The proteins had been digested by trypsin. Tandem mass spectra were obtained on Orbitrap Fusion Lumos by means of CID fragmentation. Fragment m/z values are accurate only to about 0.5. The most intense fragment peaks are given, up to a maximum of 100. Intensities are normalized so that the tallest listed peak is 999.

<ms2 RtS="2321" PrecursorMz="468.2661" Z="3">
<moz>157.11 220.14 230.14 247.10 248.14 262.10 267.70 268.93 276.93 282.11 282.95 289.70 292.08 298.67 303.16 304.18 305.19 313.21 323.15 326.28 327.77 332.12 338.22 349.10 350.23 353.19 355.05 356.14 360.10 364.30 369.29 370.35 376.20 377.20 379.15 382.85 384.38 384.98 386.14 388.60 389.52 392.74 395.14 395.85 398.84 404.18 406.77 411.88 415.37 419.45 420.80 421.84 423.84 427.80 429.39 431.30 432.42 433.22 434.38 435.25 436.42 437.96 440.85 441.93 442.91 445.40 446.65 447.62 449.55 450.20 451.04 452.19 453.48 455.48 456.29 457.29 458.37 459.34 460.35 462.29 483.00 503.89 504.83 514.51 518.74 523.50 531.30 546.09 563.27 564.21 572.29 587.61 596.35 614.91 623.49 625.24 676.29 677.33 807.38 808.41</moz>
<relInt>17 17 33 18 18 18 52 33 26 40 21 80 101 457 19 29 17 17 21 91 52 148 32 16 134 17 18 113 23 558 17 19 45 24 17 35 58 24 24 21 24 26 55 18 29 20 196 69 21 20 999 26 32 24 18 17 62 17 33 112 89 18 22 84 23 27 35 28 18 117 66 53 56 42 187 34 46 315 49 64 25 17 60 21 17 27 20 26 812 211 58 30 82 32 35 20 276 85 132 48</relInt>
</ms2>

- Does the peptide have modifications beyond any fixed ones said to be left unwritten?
  Yes: a TMT 6/10/11-plex tag on K2.

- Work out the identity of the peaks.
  [(282.11, "y5++"), (298.67, "b3++"), (304.18, "y2-H2O+"), (364.30, "b4++"), (420.80, "b5++"), (459.34, "b2+"), (460.35, "b2+ iso1"), (563.27, "y5+"), (564.21, "y5+ iso1"), (596.35, "b3+"), (676.29, "y6+"), (677.33, "y6+ iso1"), (807.38, "y7+"), (808.41, "y7+ iso1")]

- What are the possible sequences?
  TK(tmt)HMLPSGFR [almost certain, 98%]

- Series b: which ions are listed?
  b2, b3, b4 and b5.

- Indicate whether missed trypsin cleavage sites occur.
  1, on the C-terminal side of K2.

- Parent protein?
  Large ribosomal subunit protein eL32 (RPL32, P62910), residues 66 to 75.

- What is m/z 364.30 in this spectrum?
  The peak at m/z 364.30 belongs to b4++, i.e. the first 4 residues (TKHM), charge 2+.